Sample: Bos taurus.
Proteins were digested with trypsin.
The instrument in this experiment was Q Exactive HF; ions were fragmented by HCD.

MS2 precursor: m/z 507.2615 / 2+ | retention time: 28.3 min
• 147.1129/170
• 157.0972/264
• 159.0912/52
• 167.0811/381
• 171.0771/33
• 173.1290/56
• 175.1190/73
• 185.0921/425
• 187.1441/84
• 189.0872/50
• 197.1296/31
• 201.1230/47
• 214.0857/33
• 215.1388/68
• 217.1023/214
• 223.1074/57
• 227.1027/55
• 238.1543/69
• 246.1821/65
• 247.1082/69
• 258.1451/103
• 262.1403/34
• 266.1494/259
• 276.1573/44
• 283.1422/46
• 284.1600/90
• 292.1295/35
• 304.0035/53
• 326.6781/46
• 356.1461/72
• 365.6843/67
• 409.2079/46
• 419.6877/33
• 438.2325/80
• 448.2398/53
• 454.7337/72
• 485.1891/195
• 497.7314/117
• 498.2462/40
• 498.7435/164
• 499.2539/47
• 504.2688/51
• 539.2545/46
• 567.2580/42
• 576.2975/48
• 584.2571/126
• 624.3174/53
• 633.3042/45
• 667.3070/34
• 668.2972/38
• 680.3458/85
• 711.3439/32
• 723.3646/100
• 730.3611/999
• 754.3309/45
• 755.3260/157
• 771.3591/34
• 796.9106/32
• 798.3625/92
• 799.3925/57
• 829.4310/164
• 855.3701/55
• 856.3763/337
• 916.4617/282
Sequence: PSVPEEEVK
How sure: near certain
Mods: none; Monoisotopic mass: 1012.5077 Da; Matched intensity: 56%; Bonds covered: 7 of 8; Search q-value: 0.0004; Organism: Bos taurus; Observed mass: 1012.508 Da
Annotation: y1 at 147.1129; a2 at 157.0972; b2-H2O at 167.0811; b2 at 185.0921; VP internal at 197.1296; PE internal at 227.1027; y2 at 246.1821; b3-H2O at 266.1494; b3 at 284.1600; PEE internal at 356.1461; y6^2 at 365.6843; PEEE internal at 485.1891; precursor-NH3^2 at 498.7435; y4 at 504.2688; PEEEV internal at 584.2571; y5 at 633.3042; y6 at 730.3611; y7 at 829.4310; y8 at 916.4617